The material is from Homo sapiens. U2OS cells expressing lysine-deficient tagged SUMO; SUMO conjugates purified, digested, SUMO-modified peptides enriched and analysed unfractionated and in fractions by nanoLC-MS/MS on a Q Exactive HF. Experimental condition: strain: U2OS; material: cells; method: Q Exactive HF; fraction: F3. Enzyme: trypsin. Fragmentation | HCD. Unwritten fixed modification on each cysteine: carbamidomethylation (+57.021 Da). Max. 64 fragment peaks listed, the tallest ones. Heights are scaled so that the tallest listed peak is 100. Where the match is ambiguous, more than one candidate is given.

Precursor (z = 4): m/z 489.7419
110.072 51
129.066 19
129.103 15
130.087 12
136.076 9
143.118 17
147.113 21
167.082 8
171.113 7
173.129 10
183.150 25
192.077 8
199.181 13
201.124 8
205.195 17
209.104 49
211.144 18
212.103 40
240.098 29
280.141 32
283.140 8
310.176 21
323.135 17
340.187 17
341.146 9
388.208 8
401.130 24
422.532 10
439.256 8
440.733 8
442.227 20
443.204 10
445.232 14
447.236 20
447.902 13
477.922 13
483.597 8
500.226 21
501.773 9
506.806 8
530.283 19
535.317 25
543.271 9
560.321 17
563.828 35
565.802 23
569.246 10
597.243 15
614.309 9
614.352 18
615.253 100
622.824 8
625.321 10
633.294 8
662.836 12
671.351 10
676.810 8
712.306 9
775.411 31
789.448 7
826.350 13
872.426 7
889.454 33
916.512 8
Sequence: AHAYGDPNAGLNSQLHYK
Match confidence: near certain
Next best: none close
Modifications: none; Monoisotopic mass: 1954.9286 Da; Precursor error: +5.1 ppm; Bonds covered: 15 of 17; From protein: Transcription factor 20 (TCF20, Q9UGU0); Protein positions: 1069-1086; Protein's organism: Homo sapiens; Neutral mass: 1954.938 Da; Order taken from the database: A1-H2, S13-Q14
Annotated peaks:
615.253,b6+
110.072,Imm-H
209.104,b2+
212.103,int(PN)
889.454,y7+
280.141,b3+
775.411,y6+
565.802,y10++
500.226,b5+
147.113,y1+
310.176,y2+
447.236,y3+
129.066,int(AG)
530.283,y9++
143.118,int(GL-CO)
560.321,y4+
597.243,b6-H2O+
129.103,y1-H2O+
445.232,y7++
826.350,b8+
447.902,y12+++
662.836,y12-NH3++
130.087,y1-NH3+
671.351,y12++
443.204,b4+
501.773,y8++
136.076,Imm-Y
614.309,y11-NH3++
712.306,b7+
622.824,y11++
283.140,int(PNA)
388.208,y6++
171.113,int(GL)
872.426,y7-NH3+